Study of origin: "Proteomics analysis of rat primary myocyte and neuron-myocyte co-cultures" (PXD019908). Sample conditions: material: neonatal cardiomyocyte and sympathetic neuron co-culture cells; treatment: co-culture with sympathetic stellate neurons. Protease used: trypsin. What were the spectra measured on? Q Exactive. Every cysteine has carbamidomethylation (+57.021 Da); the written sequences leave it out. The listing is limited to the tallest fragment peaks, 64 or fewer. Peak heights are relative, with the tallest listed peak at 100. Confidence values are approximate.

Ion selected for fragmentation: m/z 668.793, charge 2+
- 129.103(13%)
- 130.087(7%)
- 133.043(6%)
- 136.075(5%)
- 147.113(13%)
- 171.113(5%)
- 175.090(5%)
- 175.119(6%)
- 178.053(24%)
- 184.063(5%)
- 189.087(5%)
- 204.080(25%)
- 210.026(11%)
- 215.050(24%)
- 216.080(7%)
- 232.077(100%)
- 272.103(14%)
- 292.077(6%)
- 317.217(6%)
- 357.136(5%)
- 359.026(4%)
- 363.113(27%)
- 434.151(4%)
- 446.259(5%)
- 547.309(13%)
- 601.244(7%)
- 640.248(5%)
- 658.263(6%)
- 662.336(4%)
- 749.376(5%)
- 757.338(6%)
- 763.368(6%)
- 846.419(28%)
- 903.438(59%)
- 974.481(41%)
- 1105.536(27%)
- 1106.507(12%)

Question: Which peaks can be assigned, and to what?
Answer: 129.103 is y1-H2O | 130.087 is y1-NH3 | 133.043 is C(cam) immonium | 147.113 is y1 | 171.113 is internal-AV | 204.080 is a2 | 232.077 is b2 | 292.077 is internal-CM | 317.217 is y3 | 363.113 is b3 | 434.151 is b4 | 446.259 is y4 | 547.309 is y5 | 601.244 is internal-PSDTEA | 662.336 is y6 | 749.376 is y7 | 846.419 is y8 | 903.438 is y9 | 974.481 is y10 | 1105.536 is y11

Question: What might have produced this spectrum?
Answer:
  ACMAGPSDTEAVK (99%)

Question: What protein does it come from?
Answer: Kinectin 1 (Ktn1, A0A8I6A4W2), residues 1078 to 1090.

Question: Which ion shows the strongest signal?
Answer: The peak at m/z 232.077 is b2: the first 2 residues (AC), charge 1+.

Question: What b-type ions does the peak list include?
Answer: b2, b3 and b4.